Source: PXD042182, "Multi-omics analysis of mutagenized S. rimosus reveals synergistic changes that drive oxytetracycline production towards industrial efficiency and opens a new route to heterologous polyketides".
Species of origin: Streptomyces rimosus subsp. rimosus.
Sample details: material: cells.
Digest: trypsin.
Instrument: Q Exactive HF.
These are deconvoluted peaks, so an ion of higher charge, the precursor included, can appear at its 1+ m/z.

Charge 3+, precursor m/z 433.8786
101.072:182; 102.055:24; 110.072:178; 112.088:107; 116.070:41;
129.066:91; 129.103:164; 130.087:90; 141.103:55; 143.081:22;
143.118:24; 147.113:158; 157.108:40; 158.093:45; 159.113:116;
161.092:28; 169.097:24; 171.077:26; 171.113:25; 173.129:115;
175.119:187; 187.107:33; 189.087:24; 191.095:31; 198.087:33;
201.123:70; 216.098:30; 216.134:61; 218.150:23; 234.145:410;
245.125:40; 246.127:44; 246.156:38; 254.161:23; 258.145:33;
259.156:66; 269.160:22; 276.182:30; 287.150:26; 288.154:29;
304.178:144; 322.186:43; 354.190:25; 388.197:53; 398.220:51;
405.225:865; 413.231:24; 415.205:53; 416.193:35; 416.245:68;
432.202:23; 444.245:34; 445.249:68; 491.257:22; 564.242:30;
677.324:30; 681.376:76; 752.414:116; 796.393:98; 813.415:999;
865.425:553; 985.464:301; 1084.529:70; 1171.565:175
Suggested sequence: GASVGDPQRPC[+57.0215]R (99%)
Modifications: carbamidomethylation on C11
Calculated monoisotopic mass: 1298.6150 Da
Backbone bonds with an ion: 6 of 11
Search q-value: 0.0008
Source protein: Phenylalanine--tRNA ligase alpha subunit (pheS, A0ABY3ZAG5)
Location: 292-303
Residues whose order the peaks leave open: G1-A2, G5-D6, P7-R9, P10-C11
Peak annotations: 101.072 is a2; 112.088 is imm(R-NH3); 129.066 is b2; 157.108 is y1-H2O; 158.093 is y1-NH3; 175.119 is y1; 198.087 is b3-H2O; 216.098 is b3; 258.145 is internal-ASV; 432.202 is y3; 796.393 is y6-NH3; 813.415 is y6; 985.464 is y8; 1084.529 is y9; 1171.565 is y10